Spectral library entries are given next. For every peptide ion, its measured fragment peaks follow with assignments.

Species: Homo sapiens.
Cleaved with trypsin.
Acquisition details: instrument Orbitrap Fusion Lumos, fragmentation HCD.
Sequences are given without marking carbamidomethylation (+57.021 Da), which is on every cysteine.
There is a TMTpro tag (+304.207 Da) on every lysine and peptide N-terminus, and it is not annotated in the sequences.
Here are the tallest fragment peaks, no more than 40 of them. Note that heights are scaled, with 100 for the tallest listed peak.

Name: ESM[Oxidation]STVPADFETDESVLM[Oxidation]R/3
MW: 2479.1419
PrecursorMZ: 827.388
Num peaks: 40
153.07 17 y2-NH3 2+
178.40 11
178.41 48
284.12 47 int. PAD
325.66 37
369.18 13
403.20 13
410.70 26
419.70 17
434.26 16 b1
503.28 20 b2-H2O
521.29 20 b2
557.34 12 y5-CH4SO
560.24 11 int. PADFE
621.34 10 y5
668.33 39 b3
686.38 17 y6-CH4SO
750.38 12 y6
755.36 13 b4
774.40 12
792.41 14 b5-CH4SO
801.41 12 y7-CH4SO
838.39 47 b5-H2O
856.40 49 b5
865.41 12 y7
891.47 15 b6-CH4SO
902.46 29 y8-CH4SO
927.48 15 a6
937.46 19 b6-H2O
955.47 53 b6
966.46 26 y8
1031.50 23 y9-CH4SO
1095.50 16 y9
1178.57 25 y10-CH4SO
1242.57 14 y10
1293.59 21 y11-CH4SO
1357.59 17 y11
1364.63 14 y12-CH4SO
1461.68 100 y13-CH4SO
1525.68 44 y13
Estimated confidence: 99%

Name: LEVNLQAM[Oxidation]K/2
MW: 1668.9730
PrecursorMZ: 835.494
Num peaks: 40
178.41 51
230.17 10
233.18 3
305.21 7 whole tag
390.30 5 a1
418.30 16 b1
451.32 12 y1
534.36 9 y2-CH4SO
547.34 19 b2
598.36 5 y2
605.39 10 y3-CH4SO
646.41 12 b3
669.39 8 y3
733.45 6 y4-CH4SO
760.45 16 b4
794.98 9
797.45 5 y4
803.49 100 precursor-CH4SO 2+
826.98 4 precursor-NH3 2+
846.54 4 y5-CH4SO
873.54 15 b5
960.58 9 y6-CH4SO
1001.60 18 b6
1024.58 5 y6
1059.65 6 y7-CH4SO
1072.63 14 b7
1155.67 5 b8-CH4SO
1188.69 6 y8-CH4SO
1252.69 4 y8
1443.85 5
1444.85 16
1445.85 21
1448.86 11
1449.86 15
1450.86 21
1508.85 7
1509.84 10
1512.86 6
1513.86 7
1514.86 12
Estimated confidence: 99%

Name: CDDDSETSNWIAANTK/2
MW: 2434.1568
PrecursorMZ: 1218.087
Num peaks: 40
178.40 13
178.41 100
230.17 10
233.18 6
305.21 8 whole tag
451.32 17 y1
465.25 5 b1
552.37 16 y2
580.27 6 b2
666.41 19 y3
695.30 9 b3
737.45 17 y4
808.48 23 y5
809.49 25
810.33 7 b4
811.33 12
899.36 4
921.57 7 y6
922.57 9
1027.40 7
1028.40 9
1107.65 4 y7
1108.65 7
1129.45 7
1211.08 9
1216.48 4
1220.09 73
1312.51 4
1329.52 8
1330.53 13
1331.53 16
1487.61 4
1488.61 6
1515.61 5
1516.60 14
1517.61 16
1629.69 8
1630.69 13
1700.72 7
1772.76 5
Estimated confidence: 99%

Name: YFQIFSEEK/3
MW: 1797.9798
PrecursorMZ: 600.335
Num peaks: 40
120.08 58 imm(F)
178.40 7
178.41 40
189.09 7 int. SE-CO
199.07 3 int. SE-H2O
207.11 4 int. FS-CO
217.08 6 int. SE
217.10 4 int. FS-H2O
230.17 6
233.16 3
235.11 4 int. FS
276.13 4 int. FQ
281.68 4 y2-H2O 2+
305.21 8 whole tag
308.18 3
316.69 3
346.14 3
372.21 7
388.29 3
440.28 6 a1
451.32 42 y1
468.28 38 b1
562.35 6 y2-H2O
568.39 3
580.36 36 y2
587.35 4 a2
615.35 33 b2
632.37 12
691.39 4 y3-H2O
709.40 15 y3
715.41 9 a3
742.40 5
743.40 100 b3
778.43 4 y4-H2O
796.44 33 y4
828.49 7 a4
856.49 38 b4
925.49 3 y5-H2O
943.50 13 y5
1003.56 4 b5
Estimated confidence: 99%